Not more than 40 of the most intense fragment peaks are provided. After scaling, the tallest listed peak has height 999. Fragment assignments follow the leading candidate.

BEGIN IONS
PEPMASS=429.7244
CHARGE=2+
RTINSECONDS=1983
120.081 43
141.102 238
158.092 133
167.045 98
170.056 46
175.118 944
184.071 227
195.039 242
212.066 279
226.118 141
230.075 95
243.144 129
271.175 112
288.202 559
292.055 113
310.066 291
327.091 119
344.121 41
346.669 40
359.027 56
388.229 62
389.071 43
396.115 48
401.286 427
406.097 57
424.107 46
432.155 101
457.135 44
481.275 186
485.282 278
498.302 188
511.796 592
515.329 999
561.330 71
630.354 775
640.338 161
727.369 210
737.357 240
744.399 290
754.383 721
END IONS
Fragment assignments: [(158.092, "y1-NH3"), (175.118, "y1"), (212.066, "b2-NH3"), (230.075, "int(ND)"), (271.175, "y2-NH3"), (288.202, "y2"), (327.091, "b3-NH3"), (344.121, "b3"), (401.286, "y3"), (498.302, "y4-NH3"), (515.329, "y4"), (630.354, "y5"), (727.369, "y6-NH3"), (744.399, "y6")]
Possible identities:
- NNDNLLR (99%)
PTMs: none
Elemental formula: C34H59N13O13
Precursor neutral mass: 857.434 Da
Residues the ladder does not order: none

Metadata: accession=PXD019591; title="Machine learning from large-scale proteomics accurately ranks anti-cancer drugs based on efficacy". Sample organism: Homo sapiens. Sample conditions: material: cancer cell line. Proteolysis was carried out with trypsin. Recorded on Q Exactive Plus.